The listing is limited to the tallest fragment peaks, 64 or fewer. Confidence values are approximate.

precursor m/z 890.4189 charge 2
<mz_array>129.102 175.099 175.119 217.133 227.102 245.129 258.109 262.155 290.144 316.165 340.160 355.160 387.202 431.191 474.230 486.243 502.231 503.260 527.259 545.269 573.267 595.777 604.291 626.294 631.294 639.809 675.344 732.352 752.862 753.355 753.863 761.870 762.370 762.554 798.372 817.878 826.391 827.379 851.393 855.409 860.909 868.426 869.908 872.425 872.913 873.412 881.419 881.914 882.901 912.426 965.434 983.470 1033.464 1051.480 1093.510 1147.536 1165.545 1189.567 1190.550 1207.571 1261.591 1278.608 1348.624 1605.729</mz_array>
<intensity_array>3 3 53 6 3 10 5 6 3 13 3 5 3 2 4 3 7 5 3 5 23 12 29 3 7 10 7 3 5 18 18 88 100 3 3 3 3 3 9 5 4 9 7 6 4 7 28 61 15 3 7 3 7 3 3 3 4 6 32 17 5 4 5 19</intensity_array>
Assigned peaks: 762.37 -> y14++ iso1 | 761.87 -> y14++ | 881.91 -> p-NH3++ | 175.12 -> y1 | 1190.55 -> y11-NH3 | 604.29 -> y11++ | 881.42 -> p-H2O++ | 573.27 -> b6 | 1605.73 -> b16 | 753.36 -> y6-H2O | 1207.57 -> y11 | 316.17 -> PFA internal | 595.78 -> y11-NH3++ | 639.81 -> y12++ | 245.13 -> PF internal | 868.43 -> y7 | 851.39 -> y7-NH3 | 631.29 -> y12-NH3++ | 502.23 -> b5 | 965.43 -> y8-NH3 | 217.13 -> PF-CO internal | 1189.57 -> y11-H2O | 258.11 -> b3 | 1261.59 -> y12-NH3 | 503.26 -> y4 | 355.16 -> b4 | 752.86 -> y14-H2O++ | 545.27 -> a6 | 1278.61 -> y12 | 340.16 -> PGAN internal | 290.14 -> y2 | 486.24 -> y4-NH3 | 227.10 -> EP internal | 826.39 -> y15++ | 1093.51 -> y10-NH3 | 912.43 -> b10 | 527.26 -> y9++ | 817.88 -> y15-NH3++ | 798.37 -> b9 | 431.19 -> GEPF internal
Best hit: AGEPFAPGANPMHGRDR (confidence 99%)
Mods: none
Monoisotopic mass: 1778.8271 Da
Share of listed intensity explained: 83%
Bond coverage: 11 of 16
Source protein: Formate acetyltransferase (Amuc_1543, B2ULH7)
Species: Akkermansia muciniphila

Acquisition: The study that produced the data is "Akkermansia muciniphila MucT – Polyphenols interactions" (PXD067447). Species: Akkermansia muciniphila ATCC BAA-835. The sample: strain: MucT (ATCC BAA-835); material: cells; medium: basal medium; treatment: vehicle control; time: 21 h. Enzymatic digestion was performed using trypsin. The mass spectrometer used was Orbitrap Exploris 480, with HCD as the fragmentation method.